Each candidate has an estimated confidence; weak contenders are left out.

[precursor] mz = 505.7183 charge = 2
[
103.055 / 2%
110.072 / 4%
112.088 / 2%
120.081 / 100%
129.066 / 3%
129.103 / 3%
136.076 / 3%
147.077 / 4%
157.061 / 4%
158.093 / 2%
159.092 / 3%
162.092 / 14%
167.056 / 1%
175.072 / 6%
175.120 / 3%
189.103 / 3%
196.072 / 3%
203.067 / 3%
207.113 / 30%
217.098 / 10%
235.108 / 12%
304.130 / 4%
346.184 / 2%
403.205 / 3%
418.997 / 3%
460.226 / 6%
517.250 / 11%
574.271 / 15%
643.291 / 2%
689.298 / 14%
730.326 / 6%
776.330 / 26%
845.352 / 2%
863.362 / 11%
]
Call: FSSS(+27.99)GGGGGGGR [probable]
Mods: formylation on S4
Explained intensity: 85%
Cleavages seen: 9 of 11
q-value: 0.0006
Protein: Keratin, type I cytoskeletal 9 (KRT9, P35527)
Location: 35-46
Organism: Homo sapiens
Measured neutral mass: 1009.422 Da
Residues the ladder does not order: none
Fragment matches:
immonium F: 120.081
a2+: 207.113
y10+: 776.330
y8+: 574.271
y9+: 689.298
b2+: 235.108
y11+: 863.362
y7+: 517.250
b2-H2O+: 217.098
y6+: 460.226
int SS: 175.072
b3-H2O+: 304.130
int SS-CO: 147.077
int SS-H2O: 157.061
y1+: 175.120
y5+: 403.205
int SS(+27.99): 203.067
y11-H2O+: 845.352
y1-NH3+: 158.093
y4+: 346.184
immonium R-NH3: 112.088

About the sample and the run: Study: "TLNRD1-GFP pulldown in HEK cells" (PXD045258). Sample origin: Homo sapiens. GFP-Trap pulldown from HEK293T lysates; SDS-PAGE short run, lanes cut into five bands, in-gel reduction, alkylation and trypsin digestion; nano-LC C18 30-min gradient on Q Exactive, top-10 DDA HCD. Recorded for this sample: strain: HEK293T; material: cell lysate; genotype: transient expression of GFP-TLNRD1; treatment: GFP-TLNRD1 bait; medium: DMEM with 10% fetal bovine serum; extract: GFP-Trap pulldown. The protease used was trypsin. Spectra were recorded on Orbitrap Fusion Lumos using HCD fragmentation.